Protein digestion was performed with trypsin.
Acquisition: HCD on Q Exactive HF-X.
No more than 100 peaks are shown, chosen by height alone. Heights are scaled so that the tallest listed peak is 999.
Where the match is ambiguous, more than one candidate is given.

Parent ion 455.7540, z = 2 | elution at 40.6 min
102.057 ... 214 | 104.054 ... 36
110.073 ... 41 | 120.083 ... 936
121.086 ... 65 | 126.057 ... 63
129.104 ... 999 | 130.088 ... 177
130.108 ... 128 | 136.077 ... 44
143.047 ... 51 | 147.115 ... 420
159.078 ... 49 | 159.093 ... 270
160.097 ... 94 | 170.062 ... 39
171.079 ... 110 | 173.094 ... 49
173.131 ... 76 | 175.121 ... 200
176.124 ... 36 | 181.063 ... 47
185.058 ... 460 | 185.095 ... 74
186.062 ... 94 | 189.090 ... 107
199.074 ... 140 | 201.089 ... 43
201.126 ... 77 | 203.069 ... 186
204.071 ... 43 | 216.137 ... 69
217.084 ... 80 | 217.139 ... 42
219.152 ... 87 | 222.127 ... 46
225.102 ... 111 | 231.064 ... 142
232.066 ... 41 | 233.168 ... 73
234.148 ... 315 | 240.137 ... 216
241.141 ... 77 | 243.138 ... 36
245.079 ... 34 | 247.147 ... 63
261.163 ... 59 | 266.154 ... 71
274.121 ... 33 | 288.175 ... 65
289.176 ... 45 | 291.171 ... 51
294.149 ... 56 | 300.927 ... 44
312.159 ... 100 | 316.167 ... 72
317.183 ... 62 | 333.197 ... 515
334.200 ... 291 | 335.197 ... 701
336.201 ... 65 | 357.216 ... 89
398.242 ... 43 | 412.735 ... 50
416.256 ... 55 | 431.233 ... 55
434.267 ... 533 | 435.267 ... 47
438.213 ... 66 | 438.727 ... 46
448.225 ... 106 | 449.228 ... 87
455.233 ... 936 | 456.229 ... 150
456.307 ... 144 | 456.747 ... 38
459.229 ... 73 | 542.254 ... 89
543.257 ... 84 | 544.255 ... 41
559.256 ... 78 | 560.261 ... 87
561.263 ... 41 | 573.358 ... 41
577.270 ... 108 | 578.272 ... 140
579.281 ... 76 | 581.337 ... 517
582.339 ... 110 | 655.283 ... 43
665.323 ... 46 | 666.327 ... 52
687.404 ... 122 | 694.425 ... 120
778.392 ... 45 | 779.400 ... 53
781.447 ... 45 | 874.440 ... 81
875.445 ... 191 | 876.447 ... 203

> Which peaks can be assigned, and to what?
102.06 → a1
120.08 → Imm-F
121.09 → Imm-F 13C
129.10 → y1-H2O
130.09 → y1-NH3
130.11 → y1-H2O 13C
147.12 → y1
189.09 → a2
199.07 → b2-H2O
216.14 → y2-H2O
217.08 → b2
234.15 → y2
291.17 → y5 2+
312.16 → b3-H2O
317.18 → y3-H2O
335.20 → y3
336.20 → y3 13C
416.26 → y4-H2O
434.27 → y4
435.27 → y4 13C
459.23 → b4-H2O
581.34 → y5
582.34 → y5 13C
694.43 → y6

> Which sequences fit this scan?
ESLFVTSK, confident

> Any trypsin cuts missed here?
Count: 0.

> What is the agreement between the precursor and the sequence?
Since the calculated m/z is 455.7477, the error works out to +13.9 ppm.

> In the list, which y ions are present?
y1, y2, y3, y4, y5 and y6.

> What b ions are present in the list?
b2.